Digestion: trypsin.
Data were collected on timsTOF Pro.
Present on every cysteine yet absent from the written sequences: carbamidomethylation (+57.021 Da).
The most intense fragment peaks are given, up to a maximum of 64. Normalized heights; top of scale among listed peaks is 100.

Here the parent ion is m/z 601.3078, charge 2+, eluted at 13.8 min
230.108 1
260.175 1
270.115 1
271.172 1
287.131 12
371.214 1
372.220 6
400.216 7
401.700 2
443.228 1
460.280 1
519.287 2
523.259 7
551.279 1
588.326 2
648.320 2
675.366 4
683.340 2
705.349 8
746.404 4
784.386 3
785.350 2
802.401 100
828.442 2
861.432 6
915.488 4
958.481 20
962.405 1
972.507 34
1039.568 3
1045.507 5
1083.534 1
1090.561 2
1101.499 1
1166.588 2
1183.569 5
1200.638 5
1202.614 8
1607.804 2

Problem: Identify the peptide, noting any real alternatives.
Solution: TQGLPGEGTVSR (prob. 99%)

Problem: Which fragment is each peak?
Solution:
230.108  b2
287.131  b3
372.220  a4
400.216  b4
401.700  y8²⁺
519.287  y5
648.320  y6
683.340  b7
705.349  y7
784.386  y8-H2O
802.401  y8
915.488  y9
972.507  y10
1083.534  y11-NH3

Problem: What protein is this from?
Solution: Mitochondrial phosphate carrier protein (PDIGIT_LOCUS9679, A0A9W4XT27), residues 264 to 275.